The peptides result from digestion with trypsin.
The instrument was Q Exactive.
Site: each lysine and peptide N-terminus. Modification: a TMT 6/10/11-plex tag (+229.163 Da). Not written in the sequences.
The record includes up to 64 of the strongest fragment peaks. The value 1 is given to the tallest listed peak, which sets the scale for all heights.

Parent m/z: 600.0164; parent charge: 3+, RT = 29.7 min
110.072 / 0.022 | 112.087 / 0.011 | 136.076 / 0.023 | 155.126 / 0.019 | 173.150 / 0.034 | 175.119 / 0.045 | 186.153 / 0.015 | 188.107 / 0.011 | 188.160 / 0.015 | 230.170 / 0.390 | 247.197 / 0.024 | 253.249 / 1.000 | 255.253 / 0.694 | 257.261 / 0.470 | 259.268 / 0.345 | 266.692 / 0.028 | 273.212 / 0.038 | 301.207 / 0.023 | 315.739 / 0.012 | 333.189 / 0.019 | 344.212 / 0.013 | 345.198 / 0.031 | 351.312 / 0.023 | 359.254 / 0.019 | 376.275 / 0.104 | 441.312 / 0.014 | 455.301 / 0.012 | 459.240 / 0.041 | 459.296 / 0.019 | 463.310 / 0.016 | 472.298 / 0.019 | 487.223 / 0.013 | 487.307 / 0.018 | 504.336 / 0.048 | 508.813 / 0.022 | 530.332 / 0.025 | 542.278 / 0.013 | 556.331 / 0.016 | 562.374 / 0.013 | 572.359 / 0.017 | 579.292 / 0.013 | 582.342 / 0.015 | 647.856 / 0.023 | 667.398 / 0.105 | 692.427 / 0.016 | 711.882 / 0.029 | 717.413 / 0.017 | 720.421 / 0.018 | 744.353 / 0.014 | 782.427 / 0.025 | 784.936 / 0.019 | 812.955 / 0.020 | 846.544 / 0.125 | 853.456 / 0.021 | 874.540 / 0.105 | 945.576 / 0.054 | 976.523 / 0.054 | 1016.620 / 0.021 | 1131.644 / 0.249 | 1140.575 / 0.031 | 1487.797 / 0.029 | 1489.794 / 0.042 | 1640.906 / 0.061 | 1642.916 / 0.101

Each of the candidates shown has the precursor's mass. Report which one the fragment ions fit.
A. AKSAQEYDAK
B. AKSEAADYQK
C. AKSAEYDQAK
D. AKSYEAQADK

B
The matched b and y ions number 4 for A, 14 for B, 6 for C and 4 for D.

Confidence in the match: 99%
Ions assigned: {"136.076": "imm Y", "230.170": "whole tag", "273.212": "a1", "301.207": "b1", "359.254": "y1-17", "376.275": "y1", "487.307": "y2-17", "504.336": "y2", "508.813": "b6^2", "647.856": "b8^2", "667.398": "y3", "711.882": "b9^2", "782.427": "y4", "846.544": "a4", "853.456": "y5", "874.540": "b4", "945.576": "b5", "1016.620": "b6", "1131.644": "b7", "1140.575": "y8"}